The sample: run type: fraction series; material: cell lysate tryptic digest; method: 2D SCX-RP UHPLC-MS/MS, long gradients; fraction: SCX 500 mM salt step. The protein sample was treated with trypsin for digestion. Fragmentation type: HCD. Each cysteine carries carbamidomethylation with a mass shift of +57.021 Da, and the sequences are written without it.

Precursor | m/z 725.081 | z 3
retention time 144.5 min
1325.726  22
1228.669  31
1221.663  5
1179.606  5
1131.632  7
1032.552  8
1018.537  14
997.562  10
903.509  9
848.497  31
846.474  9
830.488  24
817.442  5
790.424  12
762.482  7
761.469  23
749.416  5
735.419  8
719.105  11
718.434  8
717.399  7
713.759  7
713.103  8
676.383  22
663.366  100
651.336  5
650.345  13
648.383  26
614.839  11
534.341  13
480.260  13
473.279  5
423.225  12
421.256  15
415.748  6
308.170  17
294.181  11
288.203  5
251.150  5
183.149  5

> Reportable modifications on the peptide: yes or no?
Yes. On the peptide: deamidation on N12.

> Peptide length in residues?
19 amino acid residues.

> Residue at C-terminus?
Lysine, symbol K.

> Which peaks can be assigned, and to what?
{"294.181": "y2", "480.260": "y3", "676.383": "y5", "790.424": "y6", "903.509": "y7", "1018.537": "y8", "1228.669": "y10", "614.839": "y10^2+", "1325.726": "y11", "663.366": "y11^2+", "308.170": "b3", "421.256": "b4", "534.341": "b5", "648.383": "b6", "761.469": "b7", "848.497": "b8", "473.279": "b9^2+", "830.488": "b8-H2O", "415.748": "b8-H2O^2+", "251.150": "internal-HI", "423.225": "internal-PPLN(deam)"}

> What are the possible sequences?
VAHILNISPPLN(deam)LNPVWFK (confidence 99%)

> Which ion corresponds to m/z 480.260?
m/z 480.260 is labelled y3, which refers to the last 3 residues (WFK), charge 1+.

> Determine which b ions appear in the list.
b3, b4, b5, b6, b7, b8 and b9.

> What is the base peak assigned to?
m/z 663.366 represents y11^2+, namely the last 11 residues (PPLNLNPVWFK), charge 2+.

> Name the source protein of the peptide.
Hydroxysteroid dehydrogenase-like protein 2 (HSDL2, Q6YN16), residues 145 to 163.